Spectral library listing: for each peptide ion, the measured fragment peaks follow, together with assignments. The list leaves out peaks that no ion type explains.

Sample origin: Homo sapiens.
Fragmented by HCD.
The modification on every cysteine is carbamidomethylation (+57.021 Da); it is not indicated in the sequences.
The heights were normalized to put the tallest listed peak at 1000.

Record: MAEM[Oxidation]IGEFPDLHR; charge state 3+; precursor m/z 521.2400
120.081;676 "immonium F"
175.089;56 "a2"
175.119;137 "y1"
203.086;79 "b2"
300.158;145 "IGE internal"
319.174;489 "y5^2"
392.714;79 "y6^2"
425.264;167 "y3"
479.162;144 "b4"
540.290;349 "y4"
637.342;1000 "y5"
784.408;161 "y6"
970.473;146 "y8"
Match confidence: 95%

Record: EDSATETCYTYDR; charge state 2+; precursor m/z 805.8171
102.055;84 "a1"
133.043;97 "immonium C(cam)"
136.076;282 "immonium Y"
173.093;88 "AT internal"
175.119;1000 "y1"
203.103;67 "TE-CO internal"
213.088;95 "TE-H2O internal"
217.082;188 "a2"
227.066;419 "b2-H2O"
231.097;260 "TE internal"
245.077;239 "b2"
262.086;229 "TC internal"
273.120;67 "y2-NH3"
290.146;181 "y2"
314.099;660 "b3-H2O"
332.109;157 "b3"
407.139;157 "TCY-H2O internal"
425.148;215 "TCY internal"
436.181;160 "y3-NH3"
453.210;104 "y3"
486.183;80 "b5-H2O"
554.257;295 "y4"
717.322;403 "y5"
877.345;412 "y6"
978.399;767 "y7"
1107.442;478 "y8"
1208.483;447 "y9"
Match confidence: 99%

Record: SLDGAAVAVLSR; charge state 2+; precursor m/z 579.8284
173.056;43 "DG internal"
173.129;1000 "a2"
175.119;94 "y1"
200.103;22 "GAA internal"
201.123;309 "b2"
229.118;30 "LD internal"
244.092;114 "DGA internal"
245.125;22 "y2-NH3"
262.151;76 "y2"
298.140;30 "b3-H2O"
315.130;74 "DGAA internal"
316.151;116 "b3"
355.161;58 "b4-H2O"
358.210;28 "y3-NH3"
373.173;29 "b4"
375.235;115 "y3"
416.215;34 "a5"
426.198;117 "b5-H2O"
444.208;38 "b5"
474.303;154 "y4"
497.236;100 "b6-H2O"
515.245;38 "b6"
545.341;539 "y5"
596.303;24 "b7-H2O"
644.409;503 "y6"
715.446;668 "y7"
786.484;134 "y8"
843.505;426 "y9"
940.525;44 "y10-H2O"
958.532;898 "y10"
Match confidence: 99%

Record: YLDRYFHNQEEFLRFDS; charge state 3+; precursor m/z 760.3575
101.071;54 "immonium Q"
102.055;67 "immonium E"
110.072;1000 "immonium H"
112.087;44 "immonium R-NH3"
120.081;406 "immonium F"
136.076;777 "immonium Y"
241.082;52 "EE-H2O internal"
243.109;62 "NQ internal"
249.160;226 "a2"
252.109;68 "HN internal"
258.109;39 "QE internal"
259.093;44 "EE internal"
263.103;50 "FD internal"
277.155;50 "b2"
498.241;162 "b7^2"
507.220;37 "y4-NH3"
524.247;96 "y4"
548.283;140 "b4"
555.262;195 "b8^2"
610.781;38 "b9-NH3^2"
619.291;63 "b9^2"
637.330;105 "y5"
683.353;57 "a5"
711.346;102 "b5"
784.399;183 "y6"
830.421;329 "a6"
858.415;382 "b6"
895.434;74 "y7-H2O"
913.442;238 "y7"
967.481;113 "a7"
995.473;173 "b7"
1024.470;38 "y8-H2O"
1042.485;188 "y8"
1109.514;63 "b8"
1152.525;36 "y9-H2O"
1153.525;82 "y9-NH3"
1170.547;84 "y9"
1267.566;40 "y10-NH3"
1284.587;102 "y10"
Match confidence: 99%

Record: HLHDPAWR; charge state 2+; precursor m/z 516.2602
110.071;875 "immonium H"
112.087;27 "immonium R-NH3"
158.092;38 "y1-NH3"
159.091;63 "immonium W"
175.118;238 "y1"
223.154;526 "a2"
251.149;497 "b2"
253.092;117 "HD internal"
344.170;34 "y2-NH3"
366.175;38 "LHD internal"
370.197;120 "b3-H2O"
391.189;64 "y6^2"
503.235;71 "b4"
512.260;75 "y4-NH3"
529.286;1000 "y4"
644.312;75 "y5"
781.371;257 "y6"
894.454;89 "y7"
Match confidence: 99%